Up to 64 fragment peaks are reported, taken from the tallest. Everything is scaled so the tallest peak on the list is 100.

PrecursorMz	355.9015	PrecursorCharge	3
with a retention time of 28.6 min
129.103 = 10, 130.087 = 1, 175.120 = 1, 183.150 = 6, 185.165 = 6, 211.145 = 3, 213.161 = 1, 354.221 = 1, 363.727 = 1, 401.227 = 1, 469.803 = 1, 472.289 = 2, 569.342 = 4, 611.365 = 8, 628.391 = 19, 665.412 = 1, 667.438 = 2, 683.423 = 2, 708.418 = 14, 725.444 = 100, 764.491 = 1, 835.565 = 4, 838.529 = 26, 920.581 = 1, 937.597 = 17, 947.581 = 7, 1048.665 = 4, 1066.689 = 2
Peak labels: y1 = 175.120, y5 = 628.391, y6 = 725.444, y7 = 838.529, y8 = 937.597, y3-17 = 401.227, y5-17 = 611.365, y6-17 = 708.418, y6-18(2+) = 354.221, b2-17 = 211.145, int. VI-28 = 185.165, int. VI = 213.161
Putative IDs:
  KVIPPIRSR [very strong]
Molecular formula: C48H88N16O11; Monoisotopic mass: 1064.6818 Da; Error: +0.8 ppm; Share of listed intensity explained: 80%; Cleavages seen: 5 of 8; Protein: Replication factor C subunit 3 (RFC3, P40938); Protein positions: 170-178; Taxon: Homo sapiens; Measured neutral mass: 1064.683 Da

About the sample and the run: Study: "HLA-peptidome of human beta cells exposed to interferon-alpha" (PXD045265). The material is from Homo sapiens. A protease was not used on the sample before the peptides were measured. Acquisition instrument: Q Exactive HF.